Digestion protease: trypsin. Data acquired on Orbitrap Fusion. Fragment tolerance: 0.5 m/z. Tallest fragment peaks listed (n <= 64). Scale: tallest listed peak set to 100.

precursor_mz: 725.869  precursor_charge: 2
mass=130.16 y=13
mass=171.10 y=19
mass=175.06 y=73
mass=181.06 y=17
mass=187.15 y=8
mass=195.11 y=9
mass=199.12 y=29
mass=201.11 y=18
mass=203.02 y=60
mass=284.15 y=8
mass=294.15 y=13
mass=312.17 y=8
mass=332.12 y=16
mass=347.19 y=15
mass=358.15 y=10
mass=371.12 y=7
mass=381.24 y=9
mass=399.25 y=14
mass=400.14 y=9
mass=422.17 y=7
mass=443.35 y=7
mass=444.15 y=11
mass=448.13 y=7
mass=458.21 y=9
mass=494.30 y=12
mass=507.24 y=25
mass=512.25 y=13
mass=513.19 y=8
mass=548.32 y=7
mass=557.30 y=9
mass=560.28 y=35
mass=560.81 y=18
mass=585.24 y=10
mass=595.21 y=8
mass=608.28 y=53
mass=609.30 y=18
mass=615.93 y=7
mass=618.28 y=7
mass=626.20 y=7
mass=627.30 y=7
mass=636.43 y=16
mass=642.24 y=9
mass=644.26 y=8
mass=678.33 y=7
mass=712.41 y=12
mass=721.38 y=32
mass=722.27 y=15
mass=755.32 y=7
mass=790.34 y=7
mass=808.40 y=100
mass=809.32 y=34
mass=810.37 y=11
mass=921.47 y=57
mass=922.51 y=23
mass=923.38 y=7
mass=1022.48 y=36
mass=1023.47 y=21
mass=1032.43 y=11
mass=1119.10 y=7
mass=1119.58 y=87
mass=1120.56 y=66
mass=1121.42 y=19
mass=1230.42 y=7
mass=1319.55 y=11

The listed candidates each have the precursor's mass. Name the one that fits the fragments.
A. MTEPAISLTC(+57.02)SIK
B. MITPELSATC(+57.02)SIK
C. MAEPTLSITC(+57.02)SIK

The answer is C. Matched b and y ions per candidate: 7 for A, 5 for B and 13 for C.

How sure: firm, 99%
Identified fragments: 347.19 y3; 507.24 y4; 608.28 y5; 721.38 y6; 808.40 y7; 921.47 y8; 1022.48 y9; 1119.58 y10; 560.28 y10^2; 1319.55 y12; 203.02 b2; 332.12 b3; 130.16 y1-NH3; 790.34 y7-H2O; 615.93 y11-H2O^2; 626.20 b6-NH3; 712.41 b7-H2O; 175.06 a2; 512.25 b5-H2O or y9^2; 609.30 y5+i; 722.27 y6+i; 809.32 y7+i; 922.51 y8+i; 1023.47 y9+i; 1120.56 y10+i